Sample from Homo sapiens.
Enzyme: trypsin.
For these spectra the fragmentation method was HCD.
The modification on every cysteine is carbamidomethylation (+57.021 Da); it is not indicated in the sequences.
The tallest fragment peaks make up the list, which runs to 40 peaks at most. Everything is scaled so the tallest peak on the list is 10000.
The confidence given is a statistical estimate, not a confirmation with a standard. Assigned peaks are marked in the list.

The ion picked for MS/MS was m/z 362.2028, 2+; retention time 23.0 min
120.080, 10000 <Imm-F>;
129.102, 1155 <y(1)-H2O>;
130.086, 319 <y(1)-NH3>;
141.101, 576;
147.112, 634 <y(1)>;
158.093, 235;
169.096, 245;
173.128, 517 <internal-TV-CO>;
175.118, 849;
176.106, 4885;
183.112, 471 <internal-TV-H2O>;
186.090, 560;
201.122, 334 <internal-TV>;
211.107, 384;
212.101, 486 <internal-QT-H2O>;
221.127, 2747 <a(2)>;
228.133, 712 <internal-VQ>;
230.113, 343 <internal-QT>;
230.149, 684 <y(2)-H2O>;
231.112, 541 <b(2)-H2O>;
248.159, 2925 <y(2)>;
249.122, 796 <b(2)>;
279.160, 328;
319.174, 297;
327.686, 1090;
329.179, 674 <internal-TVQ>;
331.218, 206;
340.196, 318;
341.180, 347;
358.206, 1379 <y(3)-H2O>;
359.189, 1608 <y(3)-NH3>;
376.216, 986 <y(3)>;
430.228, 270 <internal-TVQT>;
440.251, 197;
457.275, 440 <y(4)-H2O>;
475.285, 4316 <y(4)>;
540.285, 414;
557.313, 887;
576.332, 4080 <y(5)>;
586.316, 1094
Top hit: FTVQTK (0.99)
PTMs: none
Molecular formula: C33H54N8O10
Explained intensity: 74%
Backbone bonds with an ion: 5 of 5
From protein: Sorting nexin-32 (SNX32, Q86XE0)
Protein's organism: Homo sapiens
Precursor neutral mass: 722.391 Da